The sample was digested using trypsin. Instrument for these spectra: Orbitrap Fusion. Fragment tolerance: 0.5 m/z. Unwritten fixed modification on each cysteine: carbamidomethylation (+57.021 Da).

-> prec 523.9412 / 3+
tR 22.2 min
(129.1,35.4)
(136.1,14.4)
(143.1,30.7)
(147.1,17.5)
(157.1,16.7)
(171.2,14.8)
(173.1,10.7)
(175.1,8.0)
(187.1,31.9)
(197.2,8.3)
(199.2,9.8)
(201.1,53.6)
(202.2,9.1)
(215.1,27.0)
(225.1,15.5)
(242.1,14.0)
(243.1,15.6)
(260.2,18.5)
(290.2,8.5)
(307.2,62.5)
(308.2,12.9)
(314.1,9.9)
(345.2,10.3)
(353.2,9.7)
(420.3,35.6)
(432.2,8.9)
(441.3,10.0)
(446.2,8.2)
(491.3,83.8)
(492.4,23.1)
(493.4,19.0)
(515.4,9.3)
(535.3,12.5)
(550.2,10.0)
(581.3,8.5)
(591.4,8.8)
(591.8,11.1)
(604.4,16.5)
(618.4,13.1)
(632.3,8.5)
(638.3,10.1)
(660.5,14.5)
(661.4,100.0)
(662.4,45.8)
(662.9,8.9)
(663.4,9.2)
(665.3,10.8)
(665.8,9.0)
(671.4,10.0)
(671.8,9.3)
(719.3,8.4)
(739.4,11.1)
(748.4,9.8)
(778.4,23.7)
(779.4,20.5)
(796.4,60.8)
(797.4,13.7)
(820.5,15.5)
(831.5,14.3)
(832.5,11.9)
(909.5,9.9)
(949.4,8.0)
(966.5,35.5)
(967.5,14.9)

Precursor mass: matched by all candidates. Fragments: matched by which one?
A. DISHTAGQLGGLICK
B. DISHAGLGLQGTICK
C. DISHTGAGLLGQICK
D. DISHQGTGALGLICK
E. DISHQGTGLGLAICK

The answer is E.

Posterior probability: 0.99
Matched peaks: y1-H2O at 129.1, y1 at 147.1, a2 at 201.1, y2 at 307.2, y3 at 420.3, b9-H2O++ at 446.2, y4 at 491.3, y4 M+1 at 492.4, b5 at 581.3, y5 at 604.4, b13++ at 632.3, b6 at 638.3, y6 at 661.4, y6 M+1 at 662.4, y13++ at 671.4, b7 at 739.4, b8-H2O at 778.4, b8 at 796.4, b8 M+1 at 797.4, y8 at 831.5, b9 at 909.5, b10 at 966.5, b10 M+1 at 967.5